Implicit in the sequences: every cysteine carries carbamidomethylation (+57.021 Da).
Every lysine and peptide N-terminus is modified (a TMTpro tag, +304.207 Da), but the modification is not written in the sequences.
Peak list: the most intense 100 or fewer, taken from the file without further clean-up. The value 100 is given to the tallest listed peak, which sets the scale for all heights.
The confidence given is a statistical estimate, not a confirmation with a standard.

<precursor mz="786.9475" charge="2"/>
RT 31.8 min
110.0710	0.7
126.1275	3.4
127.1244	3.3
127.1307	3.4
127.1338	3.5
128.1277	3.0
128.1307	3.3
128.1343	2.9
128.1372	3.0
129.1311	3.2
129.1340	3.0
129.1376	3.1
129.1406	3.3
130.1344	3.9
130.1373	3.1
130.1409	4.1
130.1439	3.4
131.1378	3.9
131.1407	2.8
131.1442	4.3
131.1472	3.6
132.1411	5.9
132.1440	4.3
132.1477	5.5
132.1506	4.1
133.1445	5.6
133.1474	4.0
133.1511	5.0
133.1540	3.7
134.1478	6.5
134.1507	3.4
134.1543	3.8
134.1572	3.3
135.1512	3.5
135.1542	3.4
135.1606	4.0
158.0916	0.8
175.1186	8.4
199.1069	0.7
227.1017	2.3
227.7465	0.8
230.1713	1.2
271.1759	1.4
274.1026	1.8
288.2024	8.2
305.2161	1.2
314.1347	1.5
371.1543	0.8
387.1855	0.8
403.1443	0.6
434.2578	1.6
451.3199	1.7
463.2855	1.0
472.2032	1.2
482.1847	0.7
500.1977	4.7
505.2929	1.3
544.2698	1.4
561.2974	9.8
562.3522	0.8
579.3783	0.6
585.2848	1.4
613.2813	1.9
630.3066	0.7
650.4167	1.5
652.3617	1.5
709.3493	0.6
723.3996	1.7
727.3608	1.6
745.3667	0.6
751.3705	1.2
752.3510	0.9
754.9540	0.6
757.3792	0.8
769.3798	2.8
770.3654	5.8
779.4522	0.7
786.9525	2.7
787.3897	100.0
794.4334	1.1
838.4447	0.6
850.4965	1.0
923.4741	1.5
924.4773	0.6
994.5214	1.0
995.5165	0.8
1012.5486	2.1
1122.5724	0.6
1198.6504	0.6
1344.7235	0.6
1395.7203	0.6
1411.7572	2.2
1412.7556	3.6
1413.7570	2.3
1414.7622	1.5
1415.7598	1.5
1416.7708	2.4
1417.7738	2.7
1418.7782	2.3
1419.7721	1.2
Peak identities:
y1+: 451.3199
y2+: 579.3783
y3+: 650.4167
y4+: 779.4522
y5+: 850.4965
b1+: 434.2578
b2+: 505.2929
b3+: 652.3617
b4+: 723.3996
b5+: 794.4334
b6+: 923.4741
b7+: 994.5214
b8+: 1122.5724
y2-NH3+: 562.3522
whole tag: 305.2161
reporter ion: 126.1275
reporter ion: 127.1244
reporter ion: 127.1307
reporter ion: 127.1338
reporter ion: 128.1277
reporter ion: 128.1307
reporter ion: 128.1343
reporter ion: 128.1372
reporter ion: 129.1311
reporter ion: 129.1340
reporter ion: 129.1376
reporter ion: 129.1406
reporter ion: 130.1344
reporter ion: 130.1373
reporter ion: 130.1409
reporter ion: 130.1439
reporter ion: 131.1378
reporter ion: 131.1407
reporter ion: 131.1442
reporter ion: 131.1472
reporter ion: 132.1411
reporter ion: 132.1440
reporter ion: 132.1477
reporter ion: 132.1506
reporter ion: 133.1445
reporter ion: 133.1474
reporter ion: 133.1511
reporter ion: 133.1540
reporter ion: 134.1478
reporter ion: 134.1507
reporter ion: 134.1543
reporter ion: 134.1572
reporter ion: 135.1512
reporter ion: 135.1542
reporter ion: 135.1606
b6+ 13C: 924.4773
b7+ 13C: 995.5165
Match: EAFAAEAQK
Estimated confidence: 99%
Precursor mass error: -0.0 ppm; Protein: Nuclear receptor corepressor 2 (NCOR2, Q9Y618); Taxon: Homo sapiens; Residues whose order the peaks leave open: none

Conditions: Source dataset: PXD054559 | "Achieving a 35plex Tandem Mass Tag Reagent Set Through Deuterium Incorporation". Sampled organism(s): Homo sapiens. Sample conditions: material: cells. For digestion, trypsin was used. Precursors were fragmented using HCD.